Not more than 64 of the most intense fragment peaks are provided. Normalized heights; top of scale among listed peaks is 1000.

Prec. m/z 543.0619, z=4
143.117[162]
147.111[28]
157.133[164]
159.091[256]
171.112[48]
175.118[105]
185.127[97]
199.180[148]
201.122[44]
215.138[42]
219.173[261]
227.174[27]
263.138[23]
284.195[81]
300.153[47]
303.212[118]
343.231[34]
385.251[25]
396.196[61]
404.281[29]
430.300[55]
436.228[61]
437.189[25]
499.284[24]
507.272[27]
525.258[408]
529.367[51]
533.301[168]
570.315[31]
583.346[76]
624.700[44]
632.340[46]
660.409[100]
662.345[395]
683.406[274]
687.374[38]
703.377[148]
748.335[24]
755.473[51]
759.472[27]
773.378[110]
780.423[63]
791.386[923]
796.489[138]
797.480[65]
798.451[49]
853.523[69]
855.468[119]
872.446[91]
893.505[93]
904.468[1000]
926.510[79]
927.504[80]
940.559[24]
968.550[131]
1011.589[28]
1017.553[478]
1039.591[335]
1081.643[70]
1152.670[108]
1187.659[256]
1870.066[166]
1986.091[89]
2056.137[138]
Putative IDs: {"LADLK[+14.0157]QLWGLLIEETEKR": "85%", "something unlisted": "15%"}
Modifications: methylation on K5
Elemental formula: C99H165N25O29
Theoretical neutral mass: 2168.2205 Da
Intensity explained: 69%
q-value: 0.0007
Protein match: Spectrin beta chain, non-erythrocytic 1 (SPTBN1, Q01082)
Location: 1567-1584
Measured neutral mass: 2168.218 Da
Explained peaks: GL-CO internal (143.117), a2 (157.133), imm W (159.091), GL internal (171.112), y1 (175.118), b2 (185.127), LL-CO internal (199.180), LL internal (227.174), GLL internal (284.195), b3 (300.153), y2 (303.212), y6++ (396.196), DLK[+14.0157]Q internal (499.284), y4 (533.301), y5 (662.345), b6 (683.406), y11++ (687.374), y6-H2O (773.378), y6 (791.386), b7 (796.489), y7 (904.468), a9 (1011.589), y8 (1017.553), b9 (1039.591), b10 (1152.670), y10 (1187.659), y15 (1870.066), y17 (2056.137)

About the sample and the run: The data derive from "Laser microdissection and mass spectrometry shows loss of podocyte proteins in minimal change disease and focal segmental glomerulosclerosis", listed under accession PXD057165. Organism(s): Homo sapiens. The peptides come from proteins digested with trypsin. Instrument for these spectra: Q Exactive.